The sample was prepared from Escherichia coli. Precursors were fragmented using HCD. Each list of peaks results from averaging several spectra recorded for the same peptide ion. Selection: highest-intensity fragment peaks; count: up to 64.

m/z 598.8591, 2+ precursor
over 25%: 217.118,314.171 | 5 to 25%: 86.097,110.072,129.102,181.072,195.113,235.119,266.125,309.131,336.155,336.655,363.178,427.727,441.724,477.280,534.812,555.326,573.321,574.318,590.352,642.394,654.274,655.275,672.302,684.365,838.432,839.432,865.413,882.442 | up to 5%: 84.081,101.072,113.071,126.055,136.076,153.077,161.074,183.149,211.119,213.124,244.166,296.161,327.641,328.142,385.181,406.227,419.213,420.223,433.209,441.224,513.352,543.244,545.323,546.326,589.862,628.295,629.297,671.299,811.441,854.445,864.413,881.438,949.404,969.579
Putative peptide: ARVIDELRPK, probability 0.90
Theoretical neutral mass: 1195.7037 Da | Explained intensity: 15% | From protein: ATP-dependent RNA helicase SrmB (srmB, P21507) | Location: 373-382 | Protein's organism: Escherichia coli | Stretches of unproven order: A1-R2, V3-D5, L7-R8, P9-K10
Ions assigned:
244.17 → y2
513.35 → y4
642.39 → y5
969.58 → y8
555.33 → b5
684.37 → b6
477.28 → b8++
129.10 → y1-H2O
211.12 → b2-NH3
590.35 → precursor-NH3++
84.08 → imm. K-NH3
86.10 → imm. L/I